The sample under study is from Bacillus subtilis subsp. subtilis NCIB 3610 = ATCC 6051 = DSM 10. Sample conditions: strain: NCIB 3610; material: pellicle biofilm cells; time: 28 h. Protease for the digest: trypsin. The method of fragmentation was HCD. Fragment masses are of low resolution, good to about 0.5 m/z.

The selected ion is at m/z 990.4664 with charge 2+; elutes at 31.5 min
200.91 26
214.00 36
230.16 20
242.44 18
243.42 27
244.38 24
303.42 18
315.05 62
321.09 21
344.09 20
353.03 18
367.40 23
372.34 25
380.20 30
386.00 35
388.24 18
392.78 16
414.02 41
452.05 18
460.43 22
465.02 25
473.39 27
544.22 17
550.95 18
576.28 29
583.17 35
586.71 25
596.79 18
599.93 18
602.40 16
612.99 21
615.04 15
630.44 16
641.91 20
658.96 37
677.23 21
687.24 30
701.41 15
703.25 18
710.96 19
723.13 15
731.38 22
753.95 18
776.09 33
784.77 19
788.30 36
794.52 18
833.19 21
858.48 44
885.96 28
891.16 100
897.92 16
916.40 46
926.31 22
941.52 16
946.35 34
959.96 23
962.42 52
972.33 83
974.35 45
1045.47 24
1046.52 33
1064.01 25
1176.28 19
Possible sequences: {"TVNVEGGM[Oxidation]MAWEGETKPK": 0.65, "TVNVEGGMM[Oxidation]AWEGETKPK": 0.30}
Positional isomers that this scan does not fully resolve.
Protein: Putative sulfurtransferase YtwF (ytwF, O32072)
Location: 85-102
Species: Bacillus subtilis
Fragment assignments (top candidate):
m/z 200.91: b2
m/z 315.05: b3
m/z 372.34: y3
m/z 414.02: b4
m/z 473.39: y4
m/z 583.17: b6-NH3
m/z 602.40: y5
m/z 658.96: y6
m/z 788.30: y7
m/z 974.35: y8
m/z 1045.47: y9
m/z 1176.28: y10